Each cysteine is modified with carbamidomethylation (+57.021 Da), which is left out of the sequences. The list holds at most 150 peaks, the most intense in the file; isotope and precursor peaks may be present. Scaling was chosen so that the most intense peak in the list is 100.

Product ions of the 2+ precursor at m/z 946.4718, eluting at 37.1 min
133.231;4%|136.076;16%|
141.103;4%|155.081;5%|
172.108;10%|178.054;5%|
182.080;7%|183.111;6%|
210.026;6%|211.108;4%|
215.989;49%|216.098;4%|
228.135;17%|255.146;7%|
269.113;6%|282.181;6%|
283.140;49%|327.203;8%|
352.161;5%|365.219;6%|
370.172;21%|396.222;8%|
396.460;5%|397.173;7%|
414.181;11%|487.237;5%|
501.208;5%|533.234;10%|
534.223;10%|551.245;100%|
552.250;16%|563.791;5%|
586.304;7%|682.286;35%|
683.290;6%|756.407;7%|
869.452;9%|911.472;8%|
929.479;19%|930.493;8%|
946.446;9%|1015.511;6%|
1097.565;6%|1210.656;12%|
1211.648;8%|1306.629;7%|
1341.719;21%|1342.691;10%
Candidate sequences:
  LNVCVSKQPAIMPGQSY [high, 99%]
Mods: only the fixed ones; Protein: Heterogeneous nuclear ribonucleoprotein L (HNRNPL, P14866); Residues: 449-465; Precursor neutral mass: 1890.929 Da; Termini: one end was not made by the enzyme; Stretches of unproven order: L1-N2, S6-Q8, P9-A10, P13-G14
Assigned peaks: 136.076 imm(Y), 155.081 internal PG, 182.080 y1, 211.108 b2-NH3, 216.098 internal QS, 228.135 b2, 269.113 y2, 282.181 internal PAI, 283.140 internal PGQ, 327.203 b3, 370.172 internal PGQS, 397.173 y3, 414.181 internal MPGQ, 487.237 b4, 533.234 y5-H2O, 534.223 y5-NH3, 551.245 y5, 552.250 y5 M+1, 586.304 b5, 682.286 y6, 683.290 y6 M+1, 911.472 b8-H2O, 929.479 b8, 1097.565 b10, 1210.656 b11, 1306.629 y12, 1341.719 b12

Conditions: Sample species: Homo sapiens. The peptides result from digestion with trypsin.